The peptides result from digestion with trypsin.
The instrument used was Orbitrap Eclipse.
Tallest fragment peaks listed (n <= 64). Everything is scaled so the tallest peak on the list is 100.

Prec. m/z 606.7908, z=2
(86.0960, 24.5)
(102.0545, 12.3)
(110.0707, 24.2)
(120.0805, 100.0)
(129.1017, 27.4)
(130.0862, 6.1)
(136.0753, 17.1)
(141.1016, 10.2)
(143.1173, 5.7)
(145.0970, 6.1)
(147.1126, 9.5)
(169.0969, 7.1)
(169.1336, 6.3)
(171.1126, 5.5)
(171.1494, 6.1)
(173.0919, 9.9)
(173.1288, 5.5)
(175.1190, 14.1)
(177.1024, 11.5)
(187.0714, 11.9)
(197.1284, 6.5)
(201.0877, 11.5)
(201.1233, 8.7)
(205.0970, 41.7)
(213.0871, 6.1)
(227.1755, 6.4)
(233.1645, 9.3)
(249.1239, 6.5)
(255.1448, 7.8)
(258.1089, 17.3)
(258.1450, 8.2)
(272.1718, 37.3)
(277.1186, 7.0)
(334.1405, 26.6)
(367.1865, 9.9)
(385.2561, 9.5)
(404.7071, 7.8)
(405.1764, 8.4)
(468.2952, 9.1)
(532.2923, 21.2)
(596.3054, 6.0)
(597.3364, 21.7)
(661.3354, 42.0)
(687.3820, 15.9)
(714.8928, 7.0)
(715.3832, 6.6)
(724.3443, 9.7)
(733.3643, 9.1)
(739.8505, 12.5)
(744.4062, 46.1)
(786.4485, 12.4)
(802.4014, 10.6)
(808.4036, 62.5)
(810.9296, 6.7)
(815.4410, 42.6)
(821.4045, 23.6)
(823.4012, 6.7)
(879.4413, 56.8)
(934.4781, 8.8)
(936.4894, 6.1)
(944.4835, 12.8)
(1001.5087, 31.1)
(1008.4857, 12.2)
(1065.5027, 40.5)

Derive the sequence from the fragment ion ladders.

The precursor's neutral mass is 1211.567 Da, given m/z 606.7908 and charge 2+.

Here is the y series, read from the C-terminus and starting from water plus a proton (19.018):
y1 175.1190: +156.1012 = R
y2 272.1718: +97.0528 = P
y3 385.2561: +113.0843 = L/I
y4 532.2923: +147.0362 = M(+15.99)
y5 661.3354: +129.0431 = E
y6 808.4036: +147.0682 = F
y7 879.4413: +71.0377 = A
y8 1008.4857: +129.0444 = E
y9 1065.5027: +57.0170 = G
Mass difference, last y ion to MH+: 147.07 = F

Series: b; read from: N-terminus; start: a proton (1.007):
b2 205.0970: +204.0897 = tentatively F + G, order unknown
b3 334.1405: +129.0435 = E
b4 405.1764: +71.0359 = A

The spectrum is assigned to FGEAFEM[Oxidation]IPR, calculated mass 1211.564 Da. Telling L from I takes more than these masses.

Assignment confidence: almost certain, 99%
Marked peaks:
ion	m/z
Imm-F	120.0805
y6	808.4036
y7	879.4413
y6-CH4SO	744.4062
y7-CH4SO	815.4410
y5	661.3354
b2	205.0970
y9	1065.5027
y2	272.1718
y9-CH4SO	1001.5087
b3	334.1405
Imm-L/I	86.0960
y5-CH4SO	597.3364
y4	532.2923
int GEA	258.1089
y1	175.1190
y8-CH4SO	944.4835
Imm-E	102.0545
y8	1008.4857
int GE	187.0714
int EA	201.0877
a2	177.1024
int EA-CO	173.0919
y3	385.2561
y4-CH4SO	468.2952
b4	405.1764
y6++	404.7071
y2-NH3	255.1448
int FE	277.1186
int FE-CO	249.1239